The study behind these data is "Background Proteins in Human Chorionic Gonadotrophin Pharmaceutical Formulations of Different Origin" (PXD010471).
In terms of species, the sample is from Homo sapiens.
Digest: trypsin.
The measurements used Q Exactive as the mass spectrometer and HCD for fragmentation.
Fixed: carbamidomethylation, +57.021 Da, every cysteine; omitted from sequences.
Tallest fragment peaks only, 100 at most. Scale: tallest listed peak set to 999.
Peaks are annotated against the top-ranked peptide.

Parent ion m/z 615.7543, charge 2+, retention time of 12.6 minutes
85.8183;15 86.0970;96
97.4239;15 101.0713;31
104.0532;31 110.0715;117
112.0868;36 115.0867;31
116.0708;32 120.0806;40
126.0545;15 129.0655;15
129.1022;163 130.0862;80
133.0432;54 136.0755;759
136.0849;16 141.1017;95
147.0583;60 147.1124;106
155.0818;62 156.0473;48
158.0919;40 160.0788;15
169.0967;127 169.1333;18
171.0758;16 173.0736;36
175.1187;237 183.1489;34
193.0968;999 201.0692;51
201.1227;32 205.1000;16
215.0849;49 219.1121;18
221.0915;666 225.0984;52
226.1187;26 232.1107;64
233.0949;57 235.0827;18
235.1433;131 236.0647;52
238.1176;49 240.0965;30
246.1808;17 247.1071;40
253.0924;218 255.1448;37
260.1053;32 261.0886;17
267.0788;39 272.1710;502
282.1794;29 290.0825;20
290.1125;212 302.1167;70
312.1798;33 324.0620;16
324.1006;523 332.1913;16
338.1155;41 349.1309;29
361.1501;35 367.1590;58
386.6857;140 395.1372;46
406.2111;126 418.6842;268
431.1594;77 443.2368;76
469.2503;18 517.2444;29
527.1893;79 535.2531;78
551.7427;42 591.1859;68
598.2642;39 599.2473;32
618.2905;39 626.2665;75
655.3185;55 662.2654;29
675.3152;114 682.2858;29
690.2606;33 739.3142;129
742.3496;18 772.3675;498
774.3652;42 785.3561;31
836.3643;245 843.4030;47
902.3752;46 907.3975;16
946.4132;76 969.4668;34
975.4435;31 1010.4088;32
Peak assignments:
  147.11 y1
  246.18 y2
  406.21 y3
  535.25 y4
  682.29 y5
  739.31 y6
  836.36 y7
  418.68 y7²⁺
  907.40 y8
  324.10 b2
  395.14 b3
  129.10 y1-H2O
  130.09 y1-NH3
  517.24 y4-H2O
  618.29 y5-CH4SO
  675.32 y6-CH4SO
  361.15 y6-H2O²⁺
  772.37 y7-CH4SO
  386.69 y7-CH4SO²⁺
  843.40 y8-CH4SO
  226.12 int. APG
  302.12 int. PGM(ox)
  431.16 int. PGM(ox)E
  591.19 int. PGM(ox)EC
  690.26 int. PGM(ox)ECV
  104.05 immonium M
  133.04 immonium C(cam)
  136.08 immonium Y
Peptide: YCAPGM(ox)ECVK [very likely, 95%]
Molecular formula: C50H79N13O17S3
Precursor mass error: +5.0 ppm
Cleavages seen: 8 of 9
Protein match: Insulin-like growth factor-binding protein 7 (IGFBP7, Q16270)
Residues: 80-89
Specificity: one end was not made by the enzyme
Residues the ladder does not order: Y1-C2